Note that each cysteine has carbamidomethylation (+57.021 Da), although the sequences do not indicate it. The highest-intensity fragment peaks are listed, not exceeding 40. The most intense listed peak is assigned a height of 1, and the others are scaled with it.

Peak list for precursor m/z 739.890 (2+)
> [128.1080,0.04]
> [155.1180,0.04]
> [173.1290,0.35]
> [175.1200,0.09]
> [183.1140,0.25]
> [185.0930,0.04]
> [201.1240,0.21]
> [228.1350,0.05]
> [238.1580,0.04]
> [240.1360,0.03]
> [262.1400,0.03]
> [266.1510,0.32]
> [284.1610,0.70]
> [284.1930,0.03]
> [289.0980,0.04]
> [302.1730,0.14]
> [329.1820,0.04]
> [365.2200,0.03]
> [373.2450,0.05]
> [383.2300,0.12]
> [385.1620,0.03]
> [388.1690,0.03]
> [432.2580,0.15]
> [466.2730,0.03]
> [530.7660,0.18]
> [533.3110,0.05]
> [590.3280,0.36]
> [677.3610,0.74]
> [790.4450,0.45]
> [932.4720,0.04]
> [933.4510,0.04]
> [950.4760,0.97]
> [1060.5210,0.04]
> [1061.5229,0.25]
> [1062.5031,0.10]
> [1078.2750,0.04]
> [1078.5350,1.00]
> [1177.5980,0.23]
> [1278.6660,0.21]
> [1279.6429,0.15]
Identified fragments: a2 at 173.1290, y1 at 175.1200, b2-H2O at 183.1140, b2 at 201.1240, int VQ at 228.1350, b3-H2O at 284.1610, int QC at 289.0980, b3 at 302.1730, int TVQ at 329.1820, b4-H2O at 383.2300, int VQC at 388.1690, y4 at 432.2580, y10-H2O(2+) at 530.7660, y5 at 533.3110, y6 at 590.3280, y7 at 677.3610, y8 at 790.4450, y9-H2O at 932.4720, y9-NH3 at 933.4510, y9 at 950.4760, y10-H2O at 1060.5210, y10 at 1078.5350, y11 at 1177.5980
Top hit: VTTVQCLSGTGSLR (confident, 99%)
Modified residues: only the fixed ones; Elemental formula: C60H107N19O22S; Calculated mass: 1477.7559 Da; Cleavages seen: 10 of 13; Stretches of unproven order: V1-T2, G11-L13

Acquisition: Sampled organism(s): Arabidopsis thaliana. The sample: strain: Col-0; genotype: wild type; material: seedlings (cotyledons); treatment: none (no lincomycin); time: 6 days after sowing; extract: soluble protein fraction. The sample was digested using trypsin. The experiment used Q Exactive as its mass spectrometer.